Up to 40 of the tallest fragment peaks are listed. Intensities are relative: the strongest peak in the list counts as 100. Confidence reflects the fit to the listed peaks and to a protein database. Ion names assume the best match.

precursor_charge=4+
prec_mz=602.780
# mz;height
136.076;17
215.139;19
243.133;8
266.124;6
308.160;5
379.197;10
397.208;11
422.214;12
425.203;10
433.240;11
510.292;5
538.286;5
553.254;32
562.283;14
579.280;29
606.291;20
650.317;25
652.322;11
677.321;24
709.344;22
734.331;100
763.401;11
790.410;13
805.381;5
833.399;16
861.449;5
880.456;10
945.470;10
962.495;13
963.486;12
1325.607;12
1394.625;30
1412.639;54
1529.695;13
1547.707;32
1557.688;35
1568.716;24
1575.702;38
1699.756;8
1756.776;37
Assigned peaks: 433.240 = y4+; 562.283 = y5+ +E; 734.331 = y7+ +GD; 833.399 = y8+ +V; 1568.716 = y14+; 1699.756 = y15+ +M; 1756.776 = y16+ +G; 266.124 = b2+ +HQ; 422.214 = b4+ +GV; 553.254 = b5+ +M; 652.322 = b6+ +V; 709.344 = b7+ +G; 1325.607 = b12+; 1412.639 = b13+ +S; 1575.702 = b14+ +Y; 1394.625 = b13-H2O+; 1557.688 = b14-H2O+; 1547.707 = a14+; 136.076 = imm. Y
Sequence: HQGVMVGMGQK[+57.0215]DSYVGDEAQSK 50%; else HQGVMVGMGQKD[+57.0215]SYVGDEAQSK 15%; else HQGVMVGM[+57.0215]GQKDSYVGDEAQSK 5%
These differ only in where the modification sits.

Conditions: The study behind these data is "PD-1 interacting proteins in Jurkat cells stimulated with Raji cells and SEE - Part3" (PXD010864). The sample material stems from Homo sapiens. Recorded for this sample: strain: Jurkat T cells with Raji B cells; material: cell lysate; extract: Strep-Tactin affinity purification of PD-1 complexes. Peptides were produced with trypsin as the protease. The instrument was Orbitrap Fusion Lumos. The peak lists were processed by MaxQuant, which moves fragments of known charge to their 1+ m/z.